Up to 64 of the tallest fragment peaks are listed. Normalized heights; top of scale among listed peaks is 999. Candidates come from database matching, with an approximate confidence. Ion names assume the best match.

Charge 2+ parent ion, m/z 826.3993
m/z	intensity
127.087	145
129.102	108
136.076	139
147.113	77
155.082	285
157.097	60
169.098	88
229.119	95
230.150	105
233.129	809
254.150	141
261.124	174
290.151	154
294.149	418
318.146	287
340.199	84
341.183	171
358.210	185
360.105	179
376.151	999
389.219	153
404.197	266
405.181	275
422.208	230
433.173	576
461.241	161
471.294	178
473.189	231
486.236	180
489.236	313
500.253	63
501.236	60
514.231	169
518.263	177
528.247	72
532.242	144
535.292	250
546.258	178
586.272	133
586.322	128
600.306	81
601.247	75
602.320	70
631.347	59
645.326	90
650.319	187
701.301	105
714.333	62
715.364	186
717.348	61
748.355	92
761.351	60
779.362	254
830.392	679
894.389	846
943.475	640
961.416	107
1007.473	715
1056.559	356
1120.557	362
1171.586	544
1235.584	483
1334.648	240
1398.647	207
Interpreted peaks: y1 +K = 147.113; y2 +M[Oxidation] = 294.149; y3 +Q = 422.208; y4 +I = 535.292; y5 +D = 650.319; y6 +E = 779.362; y7 +D = 894.389; y8 +I = 1007.473; y9 +L = 1120.557; y10 +D = 1235.584; y11 +Y = 1398.647; y12++ +P = 748.355; b2 +VG = 157.097; b3 +P = 254.150; b5 +YD = 532.242; b6 +L = 645.326; y2-CH4SO = 230.150; y3-CH4SO = 358.210; y3-H2O = 404.197; y3-NH3 = 405.181; y4-CH4SO = 471.294; y4-NH3 = 518.263; y5-CH4SO = 586.322; y6-CH4SO = 715.364; y6-H2O = 761.351; y7-CH4SO = 830.392; y8-CH4SO = 943.475; y9-CH4SO = 1056.559; y10-CH4SO = 1171.586; y11-CH4SO = 1334.648; b5-H2O = 514.231; a2 = 129.102; internal-GPY = 318.146; internal-DED = 360.105; internal-PYD = 376.151; internal-GPYD = 433.173; internal-IDED = 473.189; internal-PYDL = 489.236; internal-PYDLI = 602.320; internal-PYDLID = 717.348; immonium Y = 136.076
Peptide call: VGPYDLIDEDIQM[Oxidation]K 99%
Mods: oxidation on M13 | Chemical formula: C72H114N16O26S | Theoretical neutral mass: 1650.7811 Da | Mass error: +1.8 ppm | Precursor neutral mass: 1650.784 Da | Order not shown by the fragments: V1-G2

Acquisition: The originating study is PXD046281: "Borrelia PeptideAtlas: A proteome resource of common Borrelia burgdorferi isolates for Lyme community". The sample material stems from Borreliella burgdorferi. Sample details: run type: fraction series; strain: B31-5A4; extract: total proteome, high pH reversed-phase fractionation; fraction: fraction 11.